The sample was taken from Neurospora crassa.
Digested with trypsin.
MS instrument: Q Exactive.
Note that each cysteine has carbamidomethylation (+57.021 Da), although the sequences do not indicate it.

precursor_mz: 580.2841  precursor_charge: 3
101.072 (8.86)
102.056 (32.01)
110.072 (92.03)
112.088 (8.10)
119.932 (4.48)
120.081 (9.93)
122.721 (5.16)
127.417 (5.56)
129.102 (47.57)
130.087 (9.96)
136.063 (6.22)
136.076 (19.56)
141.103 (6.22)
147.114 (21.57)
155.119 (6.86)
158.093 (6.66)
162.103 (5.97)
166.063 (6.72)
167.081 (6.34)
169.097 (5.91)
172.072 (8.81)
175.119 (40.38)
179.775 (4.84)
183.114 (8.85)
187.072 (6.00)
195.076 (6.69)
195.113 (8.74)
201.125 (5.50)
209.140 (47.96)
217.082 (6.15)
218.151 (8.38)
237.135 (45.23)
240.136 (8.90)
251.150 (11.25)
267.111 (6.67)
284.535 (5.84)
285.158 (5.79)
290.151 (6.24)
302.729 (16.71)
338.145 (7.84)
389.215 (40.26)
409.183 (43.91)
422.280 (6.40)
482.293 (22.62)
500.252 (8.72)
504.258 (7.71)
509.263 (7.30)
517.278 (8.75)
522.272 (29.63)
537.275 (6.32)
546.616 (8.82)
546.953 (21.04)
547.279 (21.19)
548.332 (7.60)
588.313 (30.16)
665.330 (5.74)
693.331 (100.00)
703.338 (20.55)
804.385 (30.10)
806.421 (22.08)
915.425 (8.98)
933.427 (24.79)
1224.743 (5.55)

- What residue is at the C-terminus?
  Lysine, i.e. K.

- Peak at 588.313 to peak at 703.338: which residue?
  With a residue mass of 115.027, aspartate (D) matches the gap of 115.025.

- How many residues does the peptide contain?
  It contains 17 residues.

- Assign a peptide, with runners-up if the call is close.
  1. HVGDLGNIETDAQGNAK 99%

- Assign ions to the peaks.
  101.072 [imm. Q], 102.056 [imm. E], 110.072 [imm. H], 129.102 [y1-H2O], 130.087 [y1-NH3], 147.114 [y1], 172.072 [int(GN)], 187.072 [int(DA)], 195.113 [y4 2+], 201.125 [y2-NH3], 209.140 [a2], 217.082 [int(TD)], 218.151 [y2], 237.135 [b2], 285.158 [int(LGN)], 290.151 [b6 2+], 389.215 [y4], 409.183 [b4], 500.252 [y5-NH3], 504.258 [b5-H2O], 517.278 [y5], 522.272 [b5], 588.313 [y6], 693.331 [b7], 703.338 [y7], 804.385 [y8], 806.421 [b8], 915.425 [y9-H2O], 933.427 [y9]

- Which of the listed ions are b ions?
  b2, b4, b5, b6, b7 and b8.

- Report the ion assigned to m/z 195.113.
  Ion y4 2+ is the peak at m/z 195.113: the last 4 residues (GNAK), charge 2+.

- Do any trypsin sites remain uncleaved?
  No.

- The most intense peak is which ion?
  Ion b7 is the peak at m/z 693.331: the first 7 residues (HVGDLGN), charge 1+.